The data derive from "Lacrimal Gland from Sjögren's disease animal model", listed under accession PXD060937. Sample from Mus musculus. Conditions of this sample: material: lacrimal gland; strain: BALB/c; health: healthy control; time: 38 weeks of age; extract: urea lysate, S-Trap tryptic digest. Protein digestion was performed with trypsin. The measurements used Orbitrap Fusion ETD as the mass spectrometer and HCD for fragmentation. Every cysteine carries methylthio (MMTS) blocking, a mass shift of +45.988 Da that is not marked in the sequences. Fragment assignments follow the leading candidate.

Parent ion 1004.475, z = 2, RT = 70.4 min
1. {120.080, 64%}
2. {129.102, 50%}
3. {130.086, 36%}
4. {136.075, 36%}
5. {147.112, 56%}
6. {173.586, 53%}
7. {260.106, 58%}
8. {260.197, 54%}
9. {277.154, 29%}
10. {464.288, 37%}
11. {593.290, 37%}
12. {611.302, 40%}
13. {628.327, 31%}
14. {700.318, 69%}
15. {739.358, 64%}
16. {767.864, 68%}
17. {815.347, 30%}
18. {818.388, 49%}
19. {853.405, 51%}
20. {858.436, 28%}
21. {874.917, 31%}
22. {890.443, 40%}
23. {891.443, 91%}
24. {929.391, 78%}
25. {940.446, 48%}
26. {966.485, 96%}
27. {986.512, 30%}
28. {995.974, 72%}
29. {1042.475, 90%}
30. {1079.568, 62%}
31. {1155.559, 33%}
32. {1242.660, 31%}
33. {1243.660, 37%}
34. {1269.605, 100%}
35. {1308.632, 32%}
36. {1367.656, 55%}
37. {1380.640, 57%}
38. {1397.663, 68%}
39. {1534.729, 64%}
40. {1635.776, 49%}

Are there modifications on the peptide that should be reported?
No, there is none to report.

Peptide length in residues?
A total of 18 residues.

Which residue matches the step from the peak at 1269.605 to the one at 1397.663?
Gap: 128.058 | Match: glutamine (Q) | Residue mass: 128.059

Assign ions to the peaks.
147.112	y1+ +K
260.197	y2+ +I
464.288	y4+ +GF
700.318	y6+ +CS
815.347	y7+ +D
929.391	y8+ +N
1042.475	y9+ +I
1155.559	y10+ +I
1269.605	y11+ +N
1397.663	y12+ +Q
1534.729	y13+ +H
767.864	y13++
1635.776	y14+ +T
818.388	y14++
874.917	y15++ +I
940.446	y16++ +M
260.106	b3+ +GAM
611.302	b6+ +ITH
739.358	b7+ +Q
853.405	b8+ +N
966.485	b9+ +I
1079.568	b10+ +I
1308.632	b12+ +ND
129.102	y1-H2O+
130.086	y1-NH3+
1380.640	y12-NH3+
593.290	b6-H2O+
995.974	prec-NH3++
120.080	Imm-F

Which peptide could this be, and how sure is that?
{"GAMITHQNIINDCSGFIK": "99%"}

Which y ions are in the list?
y1, y2, y4, y6, y7, y8, y9, y10, y11, y12, y13, y14, y15 and y16.

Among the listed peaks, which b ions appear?
b3, b6, b7, b8, b9, b10 and b12.

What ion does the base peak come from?
The ion observed at m/z 1269.605 is y11+. It represents the last 11 residues (NIINDCSGFIK), charge 1+.

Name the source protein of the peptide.
Long-chain-fatty-acid--CoA ligase 1 (Acsl1, P41216), residues 286 to 303.